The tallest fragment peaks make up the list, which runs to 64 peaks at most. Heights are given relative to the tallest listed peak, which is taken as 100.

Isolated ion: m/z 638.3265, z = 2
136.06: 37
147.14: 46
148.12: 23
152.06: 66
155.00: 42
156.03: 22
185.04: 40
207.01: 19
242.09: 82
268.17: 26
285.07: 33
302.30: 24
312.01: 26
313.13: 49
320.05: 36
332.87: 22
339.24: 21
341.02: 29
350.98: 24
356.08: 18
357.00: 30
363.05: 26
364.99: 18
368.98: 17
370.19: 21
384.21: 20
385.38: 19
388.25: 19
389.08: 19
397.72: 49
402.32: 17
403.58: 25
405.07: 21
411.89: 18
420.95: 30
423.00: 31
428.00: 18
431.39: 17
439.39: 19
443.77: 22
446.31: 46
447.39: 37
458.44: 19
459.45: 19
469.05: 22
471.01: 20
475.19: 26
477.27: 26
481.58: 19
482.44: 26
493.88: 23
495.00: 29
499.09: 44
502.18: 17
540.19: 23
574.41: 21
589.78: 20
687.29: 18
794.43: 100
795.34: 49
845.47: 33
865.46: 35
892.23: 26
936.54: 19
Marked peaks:
m/z 147.14: y1 +K
m/z 402.32: y3 +VR
m/z 795.34: y6 +ES[Phospho]P
m/z 482.44: y8++ +AP
m/z 574.41: y10++ +LA
m/z 242.09: b3 +AGL
m/z 313.13: b4 +A
m/z 384.21: b5 +A
m/z 794.43: y7-H3PO4
m/z 397.72: y7-H3PO4++
m/z 865.46: y8-H3PO4
m/z 936.54: y9-H3PO4
m/z 285.07: y2-H2O or a4
Assignment: AGLAAPES[Phospho]PVRK 99%
Mods: phosphorylation on S8
Intensity explained: 29%
Cleavages seen: 7 of 11
Protein match: Microtubule-associated serine/threonine-protein kinase 4 (Mast4, Q811L6)
Position in protein: 1769-1780
Order not shown by the fragments: A1-G2, E7-P9, V10-R11

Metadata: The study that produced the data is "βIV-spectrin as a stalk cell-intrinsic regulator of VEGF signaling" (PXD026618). Origin (species): Mus musculus. Experimental condition: material: endothelial cells; extract: phosphopeptide enrichment, Fe-NTA. The spectra were recorded on Orbitrap Fusion Lumos. Fragment m/z values are accurate only to about 0.5.